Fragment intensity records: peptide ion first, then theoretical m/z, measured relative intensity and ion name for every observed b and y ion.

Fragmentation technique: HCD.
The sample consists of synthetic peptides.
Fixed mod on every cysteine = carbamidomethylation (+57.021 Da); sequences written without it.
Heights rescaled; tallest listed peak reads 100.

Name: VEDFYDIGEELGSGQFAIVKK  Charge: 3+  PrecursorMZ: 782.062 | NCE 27
147.113 4 y1
229.118 79 b2
275.208 13 y2
344.145 48 b3
374.276 13 y3
445.777 1 y8^2+
487.360 5 y4
489.293 2 y9^2+
491.214 9 b4
517.803 5 y10^2+
558.397 4 y5
574.345 4 y11^2+
638.867 4 y12^2+
654.277 8 b5
703.388 4 y13^2+
705.466 4 y6
731.899 34 y14^2+
769.304 5 b6
788.441 23 y15^2+
833.524 1 y7
845.954 35 y16^2+
882.388 3 b7
890.546 6 y8
927.486 45 y17^2+
939.409 1 b8
977.578 6 y9
1001.020 25 y18^2+
1034.599 24 y10
1058.533 100 y19^2+
1068.452 1 b9
1123.055 24 y20^2+
1147.683 8 y11
1197.495 2 b10
1276.726 5 y12
1405.769 2 y13
1462.790 9 y14
1575.874 1 y15
1690.901 1 y16

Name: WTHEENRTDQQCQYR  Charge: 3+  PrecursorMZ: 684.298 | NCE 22
288.134 15 b2
425.193 11 b3
554.236 5 b4
585.252 27 b9^2+
649.281 11 b10^2+
749.329 27 y11^2+
813.850 50 y12^2+
882.379 100 y13^2+
882.389 100 y6
932.903 22 y14^2+
938.887 5 b14^2+

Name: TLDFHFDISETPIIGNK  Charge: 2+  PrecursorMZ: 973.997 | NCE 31
147.113 39 y1
215.139 29 b2
261.156 41 y2
318.177 96 y3
330.166 54 b3
431.261 89 y4
614.293 68 b5
641.398 100 y6
735.883 69 y13^2+
742.446 50 y7
761.362 39 b6
876.389 76 b7
958.520 45 y9
989.473 59 b8
1071.604 30 y10
1186.631 58 y11
1306.595 72 b11
1333.700 92 y12

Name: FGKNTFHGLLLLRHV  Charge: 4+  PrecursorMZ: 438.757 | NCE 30
118.086 24 y1
205.097 18 b2
255.145 23 y2
262.669 9 y4^2+
274.645 1 b5^2+
319.211 14 y5^2+
333.192 4 b3
348.179 1 b6^2+
353.226 31 y9^3+
375.753 16 y6^2+
402.249 17 y10^3+
410.233 1 b11^3+
411.246 42 y3
416.709 16 b7^2+
432.295 4 y7^2+
435.931 4 y11^3+
445.219 28 b8^2+
447.235 6 b4
460.806 39 y8^2+
473.945 6 y12^3+
499.961 24 b13^3+
501.761 46 b9^2+
516.644 14 y13^3+
524.330 100 y4
529.335 78 y9^2+
535.651 61 y14^3+
545.647 28 b14^3+
548.283 16 b5
558.303 32 b10^2+
602.869 11 y10^2+
614.846 5 b11^2+
637.414 64 y5
653.393 14 y11^2+
695.351 9 b6
710.415 48 y12^2+
749.438 12 b13^2+
750.498 40 y6
863.583 10 y7
920.604 26 y8
1002.516 1 b9
1057.663 3 y9

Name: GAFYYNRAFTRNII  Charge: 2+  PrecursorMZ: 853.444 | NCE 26
245.186 17 y2
276.134 40 b3
439.198 21 b4
674.333 100 b11^2+
731.355 81 b12^2+
763.446 27 y6
787.897 73 b13^2+
824.933 36 y13^2+
834.483 38 y7
872.405 27 b7
943.442 17 b8
1090.510 19 b9